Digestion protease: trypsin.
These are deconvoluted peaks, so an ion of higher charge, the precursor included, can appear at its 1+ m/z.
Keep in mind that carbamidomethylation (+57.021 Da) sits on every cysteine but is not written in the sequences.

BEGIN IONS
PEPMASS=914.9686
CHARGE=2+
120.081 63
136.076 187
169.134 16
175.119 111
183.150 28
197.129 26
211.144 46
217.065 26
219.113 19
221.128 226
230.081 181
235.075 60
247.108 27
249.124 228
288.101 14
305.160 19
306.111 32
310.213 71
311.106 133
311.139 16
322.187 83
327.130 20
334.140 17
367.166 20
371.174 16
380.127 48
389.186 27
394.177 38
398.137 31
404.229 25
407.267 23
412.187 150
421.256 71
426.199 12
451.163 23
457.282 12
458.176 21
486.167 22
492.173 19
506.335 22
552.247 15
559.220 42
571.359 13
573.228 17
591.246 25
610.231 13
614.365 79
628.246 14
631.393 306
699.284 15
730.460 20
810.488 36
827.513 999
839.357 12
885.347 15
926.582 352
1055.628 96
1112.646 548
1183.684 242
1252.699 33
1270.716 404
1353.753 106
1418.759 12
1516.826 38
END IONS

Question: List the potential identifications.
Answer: TFYM(ox)SAGEVPVPIVFR
Chance of being right: 99%
Other possibilities: -

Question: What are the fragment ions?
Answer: {"y1": 175.119, "y2": 322.187, "y3": 421.256, "y5": 631.393, "y6": 730.460, "y7": 827.513, "y8": 926.582, "y9": 1055.628, "y10": 1112.646, "y11": 1183.684, "y12": 1270.716, "b2": 249.124, "b3": 412.187, "b4": 559.220, "y2-NH3": 305.160, "y3-NH3": 404.229, "y5-NH3": 614.365, "y7-NH3": 810.488, "y12-H2O": 1252.699, "y13-CH4SO": 1353.753, "y14-CH4SO": 1516.826, "b3-H2O": 394.177, "b5-H2O": 628.246, "b6-H2O": 699.284, "b8-CH4SO": 839.357, "b8-H2O": 885.347, "a2": 221.128, "int. VP-CO": 169.134, "int. PI-CO": 183.150, "int. VP": 197.129, "int. PI": 211.144, "int. M(ox)S-H2O": 217.065, "int. M(ox)S": 235.075, "int. M(ox)SA-H2O": 288.101, "int. M(ox)SA": 306.111, "int. VPI": 310.213, "int. YM(ox)": 311.106, "int. FY": 311.139, "int. YM(ox)S-H2O": 380.127, "int. YM(ox)S": 398.137, "int. PVPI": 407.267, "int. PIVF": 457.282, "int. FYM(ox)": 458.176, "int. PVPIV": 506.335, "immonium F": 120.081, "immonium Y": 136.076}

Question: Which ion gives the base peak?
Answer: m/z 827.513 corresponds to y7, i.e. the last 7 residues (PVPIVFR), charge 1+.

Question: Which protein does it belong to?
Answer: Pyruvate dehydrogenase E1 component subunit beta (SFRICE_029404, A0A2H1V0P1, Spodoptera frugiperda), residues 130 to 145 (shared; other genes: 1).